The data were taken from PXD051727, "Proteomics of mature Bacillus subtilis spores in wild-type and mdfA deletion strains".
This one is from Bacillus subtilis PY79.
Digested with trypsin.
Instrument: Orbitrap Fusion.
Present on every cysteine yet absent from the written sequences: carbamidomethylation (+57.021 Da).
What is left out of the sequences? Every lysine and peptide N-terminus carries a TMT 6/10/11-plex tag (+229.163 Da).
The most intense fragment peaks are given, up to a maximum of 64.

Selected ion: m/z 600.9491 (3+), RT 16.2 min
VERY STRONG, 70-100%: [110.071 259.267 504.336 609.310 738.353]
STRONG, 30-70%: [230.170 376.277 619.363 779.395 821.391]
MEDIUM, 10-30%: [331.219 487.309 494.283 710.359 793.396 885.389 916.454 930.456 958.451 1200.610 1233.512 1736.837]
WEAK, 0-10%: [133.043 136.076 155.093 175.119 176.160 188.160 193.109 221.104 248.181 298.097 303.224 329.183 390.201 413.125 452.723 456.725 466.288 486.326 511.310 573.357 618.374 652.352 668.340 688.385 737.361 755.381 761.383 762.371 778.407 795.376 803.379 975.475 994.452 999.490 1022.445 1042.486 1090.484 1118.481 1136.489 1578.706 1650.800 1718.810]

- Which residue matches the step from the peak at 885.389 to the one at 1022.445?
  The gap equals 137.056 and corresponds to histidine (H), which has a residue mass of 137.059.

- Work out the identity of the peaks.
  imm. H = 110.071 | imm. C(cam) = 133.043 | imm. Y = 136.076 | cleaved tag = 230.170 | internal-HC = 298.097 | a1 = 303.224 | b1 = 331.219 | y1 = 376.277 | y4++ = 390.201 | internal-HCN[Deamidated] = 413.125 | a2 = 466.288 | y2-H2O = 486.326 | y2-NH3 = 487.309 | b2 = 494.283 | y2 = 504.336 | b3 = 609.310 | y3 = 619.363 | a4 = 710.359 | b4 = 738.353 | y4-H2O = 761.383 | y4-NH3 = 762.371 | y4 = 779.395 | b5-CH4SO = 821.391 | b5 = 885.389 | y5 = 916.454 | b6-CH4SO = 958.451 | a6 = 994.452 | y6-CH4SO = 999.490 | b6 = 1022.445 | b7-CH4SO = 1118.481 | b8-CH4SO = 1233.512

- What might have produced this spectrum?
  TYDEM[Oxidation]HCN[Deamidated]QK (confidence 99%)

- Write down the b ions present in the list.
  b1, b2, b3, b4, b5 and b6.

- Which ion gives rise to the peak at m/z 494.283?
  The peak at m/z 494.283 is assigned to b2, which represents the first 2 residues (TY), charge 1+.